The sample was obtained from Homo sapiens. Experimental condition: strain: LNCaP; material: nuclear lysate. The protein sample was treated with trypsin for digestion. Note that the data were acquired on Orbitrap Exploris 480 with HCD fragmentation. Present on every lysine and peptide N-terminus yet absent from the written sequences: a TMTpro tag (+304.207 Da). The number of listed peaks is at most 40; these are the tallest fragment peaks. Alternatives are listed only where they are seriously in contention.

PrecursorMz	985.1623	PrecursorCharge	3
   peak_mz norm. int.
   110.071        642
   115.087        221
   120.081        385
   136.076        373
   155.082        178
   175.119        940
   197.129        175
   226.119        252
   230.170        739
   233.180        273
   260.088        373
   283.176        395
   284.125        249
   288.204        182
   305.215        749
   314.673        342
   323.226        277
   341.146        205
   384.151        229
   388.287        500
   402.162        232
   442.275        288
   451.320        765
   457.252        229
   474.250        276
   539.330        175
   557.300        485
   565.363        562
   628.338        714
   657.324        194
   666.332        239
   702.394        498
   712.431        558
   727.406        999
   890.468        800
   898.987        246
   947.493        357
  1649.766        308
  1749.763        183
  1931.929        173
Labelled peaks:
y1	451.32
y2	565.36
y3	712.43
b1	442.28
b2	557.30
b3	628.34
b3^2+	314.67
b4	727.41
b5	890.47
b6	947.49
b6^2+	474.25
b10^2+	666.33
b10-H2O^2+	657.32
GP internal	155.08
GPA internal	226.12
PAD internal	284.13
GPAD internal	341.15
immonium H	110.07
immonium F	120.08
immonium Y	136.08
intact tag	305.22
Interpretation: HDAVYGPADTMVQYM[Oxidation]ELFNK, probability 60% / HDAVYGPADTM[Oxidation]VQYMELFNK, probability 35%
The site of the modification is ambiguous.
Source protein: Mediator of RNA polymerase II transcription subunit 20 (MED20, Q9H944) | Location: 180-199 | Neutral mass: 2952.465 Da